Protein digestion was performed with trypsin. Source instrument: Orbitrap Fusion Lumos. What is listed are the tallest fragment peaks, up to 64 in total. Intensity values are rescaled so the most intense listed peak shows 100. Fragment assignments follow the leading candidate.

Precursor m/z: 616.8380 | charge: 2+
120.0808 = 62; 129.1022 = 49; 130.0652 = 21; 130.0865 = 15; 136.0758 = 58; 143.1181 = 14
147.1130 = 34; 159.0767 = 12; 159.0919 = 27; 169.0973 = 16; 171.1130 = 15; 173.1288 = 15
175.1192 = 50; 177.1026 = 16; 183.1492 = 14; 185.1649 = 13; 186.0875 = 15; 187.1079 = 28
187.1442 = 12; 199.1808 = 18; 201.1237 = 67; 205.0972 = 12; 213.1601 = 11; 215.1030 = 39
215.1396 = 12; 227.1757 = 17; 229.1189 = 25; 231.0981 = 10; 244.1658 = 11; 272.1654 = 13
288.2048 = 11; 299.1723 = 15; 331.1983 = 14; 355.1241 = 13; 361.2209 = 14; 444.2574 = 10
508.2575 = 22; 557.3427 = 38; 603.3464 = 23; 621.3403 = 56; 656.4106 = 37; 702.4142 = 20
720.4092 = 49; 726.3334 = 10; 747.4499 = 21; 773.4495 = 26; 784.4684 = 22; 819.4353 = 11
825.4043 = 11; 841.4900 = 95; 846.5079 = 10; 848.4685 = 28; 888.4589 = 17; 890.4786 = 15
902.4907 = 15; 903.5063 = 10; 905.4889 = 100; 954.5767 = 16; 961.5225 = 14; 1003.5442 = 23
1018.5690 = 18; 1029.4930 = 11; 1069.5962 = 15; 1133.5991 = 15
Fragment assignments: 175.1192: y1 +R, 361.2209: y3 +SV, 508.2575: y4 +M[Oxidation], 621.3403: y5 +I, 720.4092: y6 +V, 848.4685: y7 +Q, 905.4889: y8 +G, 1018.5690: y9 +I, 1133.5991: y10 +N[Deamidated], 215.1030: b2 +VN[Deamidated], 444.2574: y4-CH4SO, 557.3427: y5-CH4SO, 656.4106: y6-CH4SO, 784.4684: y7-CH4SO, 841.4900: y8-CH4SO, 888.4589: y8-NH3, 954.5767: y9-CH4SO, 1069.5962: y10-CH4SO, 187.1079: a2, 299.1723: int IGQ
Potential peptides:
  VN[Deamidated]IGQVIM[Oxidation]SVR - 0.99
Mass error: +1.6 ppm
Bond coverage: 9 of 10
Observed mass: 1231.661 Da
Order taken from the database: S9-V10